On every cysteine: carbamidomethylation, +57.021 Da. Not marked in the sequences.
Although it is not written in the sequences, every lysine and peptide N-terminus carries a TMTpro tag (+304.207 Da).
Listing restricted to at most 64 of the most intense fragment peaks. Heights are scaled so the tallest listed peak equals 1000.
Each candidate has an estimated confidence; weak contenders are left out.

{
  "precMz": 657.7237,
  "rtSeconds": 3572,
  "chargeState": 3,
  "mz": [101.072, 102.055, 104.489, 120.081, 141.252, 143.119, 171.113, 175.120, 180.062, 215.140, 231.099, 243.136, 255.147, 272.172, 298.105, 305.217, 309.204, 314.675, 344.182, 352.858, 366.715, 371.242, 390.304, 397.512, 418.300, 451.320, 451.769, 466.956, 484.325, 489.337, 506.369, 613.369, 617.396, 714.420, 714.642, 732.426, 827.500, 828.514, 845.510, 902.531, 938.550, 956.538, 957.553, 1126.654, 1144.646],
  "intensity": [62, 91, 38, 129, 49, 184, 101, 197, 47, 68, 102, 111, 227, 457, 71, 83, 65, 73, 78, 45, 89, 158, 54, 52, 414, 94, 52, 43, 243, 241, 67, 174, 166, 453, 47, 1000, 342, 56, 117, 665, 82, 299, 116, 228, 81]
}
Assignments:
- 175.120: y1 +R
- 272.172: y2 +P
- 371.242: y3 +V
- 484.325: y4 +L
- 613.369: y5 +E
- 714.420: y6 +T
- 827.500: y7 +L
- 956.538: y8 +E
- 1126.654: y10 +GL
- 418.300: b1 +I
- 489.337: b2 +A
- 617.396: b3 +Q
- 732.426: b4 +D
- 845.510: b5 +L
- 902.531: b6 +G
- 1144.646: b8 +LE
- 255.147: y2-NH3
- 390.304: a1
- 143.119: int. LG-CO
- 171.113: int. LG
- 215.140: int. LT
- 231.099: int. TE
- 243.136: int. LE
- 344.182: int. ELT
- 101.072: immonium Q
- 102.055: immonium E
- 305.217: cleaved tag
Match: IAQDLGLELTELVPR (high, 99%)
Modifications: only the fixed ones | Elemental formula: C82[13C]7H152N20[15N]2O27 | Backbone bonds with an ion: 14 of 14 | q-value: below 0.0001 | Observed mass: 1970.149 Da | Order not fixed by the main ion series: none

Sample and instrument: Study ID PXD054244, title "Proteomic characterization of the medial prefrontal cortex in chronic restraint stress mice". Source organism: Mus musculus. Experimental condition: material: medial prefrontal cortex. The protein sample was treated with trypsin for digestion. Acquisition instrument: Orbitrap Fusion Lumos.